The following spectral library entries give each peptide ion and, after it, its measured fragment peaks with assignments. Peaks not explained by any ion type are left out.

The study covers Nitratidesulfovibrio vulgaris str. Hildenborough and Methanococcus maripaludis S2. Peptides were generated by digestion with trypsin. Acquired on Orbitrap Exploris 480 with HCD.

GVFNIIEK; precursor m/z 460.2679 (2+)
120.081 37 imm. F
129.102 100 a2
130.087 3 y1-NH3
147.113 9 y1
157.097 19 b2
200.140 2 internal NI-CO
227.175 1 internal II
228.135 4 internal NI
234.124 1 internal FN-CO
243.135 2 internal IE
258.145 8 y2-H2O
262.119 24 internal FN
276.156 12 y2
304.167 1 b3
341.219 3 internal NII
373.708 3 y6-NH3^2
375.203 23 internal FNI
382.222 4 y6^2
389.240 20 y3
470.262 2 internal NIIE
488.287 5 internal FNII
502.325 15 y4
514.264 1 b5-NH3
599.342 5 y5-NH3
616.368 25 y5
746.414 2 y6-NH3
763.437 71 y6
Estimated confidence: near certain, 99%

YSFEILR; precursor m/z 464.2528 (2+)
102.055 2 imm. E
120.081 21 imm. F
136.076 100 imm. Y
158.093 2 y1-NH3
175.119 11 y1
207.113 5 internal SF-CO
223.108 31 a2
233.093 3 b2-H2O
235.108 2 internal SF
249.124 4 internal FE-CO
251.103 12 b2
271.177 4 y2-NH3
277.119 6 internal FE
288.204 6 y2
339.204 3 y5^2
364.151 4 internal SFE
380.161 2 b3-H2O
384.261 1 y3-NH3
390.203 2 internal FEI
401.288 22 y3
512.321 2 y4-H2O
530.331 33 y4
660.371 2 y5-NH3
677.400 74 y5
746.421 7 y6-H2O
764.432 83 y6
Estimated confidence: near certain, 99%

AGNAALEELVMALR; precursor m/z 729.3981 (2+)
129.067 4 b2
175.120 8 y1
186.088 5 internal NA
243.110 35 b3
257.125 4 internal NAA
286.152 14 a4
288.204 5 y2
297.120 17 b4-NH3
314.147 27 b4
357.188 6 a5
359.241 10 y3
368.158 27 b5-NH3
385.184 18 b5
470.277 3 a6
481.242 10 b6-NH3
490.283 22 y4
498.267 6 b6
589.351 23 y5
610.282 4 b7-NH3
702.437 26 y6
756.362 3 b8
831.480 42 y7
869.437 3 b9
942.514 5 y8-H2O
960.522 91 y8
1055.587 3 y9-H2O
1073.607 100 y9
1144.644 66 y10
1215.682 15 y11
Estimated confidence: near certain, 99%

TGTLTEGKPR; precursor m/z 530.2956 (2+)
159.078 23 b2
175.120 24 y1
187.073 10 internal EG
242.114 15 b3-H2O
272.173 19 y2
344.197 10 y6^2
355.201 13 b4-H2O
400.739 11 y7^2
442.257 19 y8-H2O^2
451.265 15 y8^2
457.292 35 y4
479.772 14 y9^2
586.334 40 y5
687.382 100 y6
800.467 36 y7
901.523 12 y8
Estimated confidence: near certain, 99%